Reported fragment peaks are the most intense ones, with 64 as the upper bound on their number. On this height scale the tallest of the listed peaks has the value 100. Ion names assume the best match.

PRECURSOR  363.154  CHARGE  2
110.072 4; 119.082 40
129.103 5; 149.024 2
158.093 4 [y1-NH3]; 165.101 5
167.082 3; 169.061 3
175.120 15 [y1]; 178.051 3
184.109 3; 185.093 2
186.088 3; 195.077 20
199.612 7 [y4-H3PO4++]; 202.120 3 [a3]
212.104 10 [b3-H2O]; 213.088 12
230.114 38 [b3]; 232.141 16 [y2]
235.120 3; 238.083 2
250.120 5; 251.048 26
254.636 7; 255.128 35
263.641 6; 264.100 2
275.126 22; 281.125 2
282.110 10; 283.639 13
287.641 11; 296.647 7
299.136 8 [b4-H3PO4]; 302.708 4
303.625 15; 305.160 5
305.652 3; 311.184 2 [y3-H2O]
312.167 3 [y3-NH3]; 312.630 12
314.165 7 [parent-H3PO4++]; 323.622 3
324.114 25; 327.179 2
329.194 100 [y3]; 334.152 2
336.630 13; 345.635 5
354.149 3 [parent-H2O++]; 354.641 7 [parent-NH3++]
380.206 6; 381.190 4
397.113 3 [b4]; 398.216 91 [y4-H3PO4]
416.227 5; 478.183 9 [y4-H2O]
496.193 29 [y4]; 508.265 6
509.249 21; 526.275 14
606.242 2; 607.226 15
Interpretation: AASS[Phospho]PGR, highly likely
Molecular formula: C25H45N10O13P
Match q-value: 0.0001
Stretches of unproven order: A1-S3

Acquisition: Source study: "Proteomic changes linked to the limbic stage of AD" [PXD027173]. Origin (species): Homo sapiens. Recorded for this sample: material: brain tissue, perirhinal cortex; clinical group: Alzheimer's disease (Braak stage III-IV); extract: Fe(III)-IMAC phosphopeptide enrichment. Digestion: trypsin. The instrument in this experiment was Q Exactive HF; ions were fragmented by HCD.